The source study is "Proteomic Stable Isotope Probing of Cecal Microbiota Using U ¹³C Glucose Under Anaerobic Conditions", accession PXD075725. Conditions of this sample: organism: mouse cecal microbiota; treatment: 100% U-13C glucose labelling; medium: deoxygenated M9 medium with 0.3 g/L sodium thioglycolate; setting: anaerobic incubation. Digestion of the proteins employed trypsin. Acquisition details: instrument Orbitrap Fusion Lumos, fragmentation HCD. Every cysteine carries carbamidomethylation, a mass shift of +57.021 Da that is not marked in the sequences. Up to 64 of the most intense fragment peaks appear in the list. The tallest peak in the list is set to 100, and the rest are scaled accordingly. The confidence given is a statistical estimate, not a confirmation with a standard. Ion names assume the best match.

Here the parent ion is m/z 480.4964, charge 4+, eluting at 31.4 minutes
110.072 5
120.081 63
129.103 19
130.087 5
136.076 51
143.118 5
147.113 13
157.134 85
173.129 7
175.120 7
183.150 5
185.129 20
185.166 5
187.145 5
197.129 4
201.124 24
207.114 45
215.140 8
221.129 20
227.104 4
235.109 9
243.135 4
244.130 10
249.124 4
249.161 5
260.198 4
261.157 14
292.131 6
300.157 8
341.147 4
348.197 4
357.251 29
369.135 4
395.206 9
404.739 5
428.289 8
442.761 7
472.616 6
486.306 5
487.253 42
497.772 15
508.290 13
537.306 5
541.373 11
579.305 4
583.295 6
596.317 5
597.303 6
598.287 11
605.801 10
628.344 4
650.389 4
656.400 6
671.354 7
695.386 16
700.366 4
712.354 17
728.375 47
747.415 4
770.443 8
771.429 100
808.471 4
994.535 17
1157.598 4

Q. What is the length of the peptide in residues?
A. The peptide has 17 residues.

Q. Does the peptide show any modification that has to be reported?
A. None.

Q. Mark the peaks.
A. y1 at 147.113 | y2 at 261.157 | y4 at 487.253 | y4^2 at 244.130 | b6 at 596.317 | b7 at 695.386 | b7^2 at 348.197 | b8 at 808.471 | b8^2 at 404.739 | b10 at 994.535 | b10^2 at 497.772 | b11 at 1157.598 | b11^2 at 579.305 | y1-H2O at 129.103 | y1-NH3 at 130.087 | y5-H2O at 597.303 | y5-NH3 at 598.287 | internal-IAD at 300.157 | internal-PEN at 341.147 | immonium H at 110.072 | immonium F at 120.081 | immonium Y at 136.076

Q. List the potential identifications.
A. KHASTAVIADYFQPENK, very strong

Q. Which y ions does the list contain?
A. y1, y2 and y4.

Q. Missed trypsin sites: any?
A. 1 skipped, after K1.

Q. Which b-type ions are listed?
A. b6, b7, b8, b10 and b11.

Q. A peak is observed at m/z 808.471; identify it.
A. m/z: 808.471 | Ion: b8 | Description: the first 8 residues (KHASTAVI), charge 1+